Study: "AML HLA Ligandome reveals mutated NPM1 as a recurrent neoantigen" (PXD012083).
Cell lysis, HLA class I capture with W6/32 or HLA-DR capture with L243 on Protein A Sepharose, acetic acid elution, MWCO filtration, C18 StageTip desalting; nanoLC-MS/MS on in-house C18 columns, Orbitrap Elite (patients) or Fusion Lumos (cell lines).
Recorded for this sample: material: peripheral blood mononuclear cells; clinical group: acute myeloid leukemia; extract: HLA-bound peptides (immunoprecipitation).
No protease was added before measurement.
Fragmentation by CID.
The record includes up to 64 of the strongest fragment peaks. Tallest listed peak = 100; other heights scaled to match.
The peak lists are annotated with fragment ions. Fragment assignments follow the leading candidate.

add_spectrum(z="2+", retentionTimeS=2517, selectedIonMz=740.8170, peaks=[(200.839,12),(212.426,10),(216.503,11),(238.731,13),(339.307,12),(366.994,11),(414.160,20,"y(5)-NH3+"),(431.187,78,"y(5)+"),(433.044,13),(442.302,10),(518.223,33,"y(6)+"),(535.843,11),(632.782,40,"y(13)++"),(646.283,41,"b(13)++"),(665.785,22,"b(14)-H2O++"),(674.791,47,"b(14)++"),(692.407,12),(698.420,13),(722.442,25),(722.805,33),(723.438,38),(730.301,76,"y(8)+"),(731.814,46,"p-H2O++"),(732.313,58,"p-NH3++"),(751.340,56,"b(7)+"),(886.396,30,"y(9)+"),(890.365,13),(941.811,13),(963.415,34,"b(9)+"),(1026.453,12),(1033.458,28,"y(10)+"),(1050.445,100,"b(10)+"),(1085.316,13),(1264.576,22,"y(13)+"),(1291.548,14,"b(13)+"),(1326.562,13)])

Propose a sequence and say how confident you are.
SESGSFRPDSPGSGN (0.99)

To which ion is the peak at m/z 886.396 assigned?
The peak at m/z 886.396 is the ion y(9)+, which here means the last 9 residues (RPDSPGSGN), charge 1+.

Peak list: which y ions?
y5, y6, y8, y9, y10 and y13.

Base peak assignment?
mz=1050.445; ion=b(10)+; description=the first 10 residues (SESGSFRPDS), charge 1+

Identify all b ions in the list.
b7, b9, b10, b13 and b14.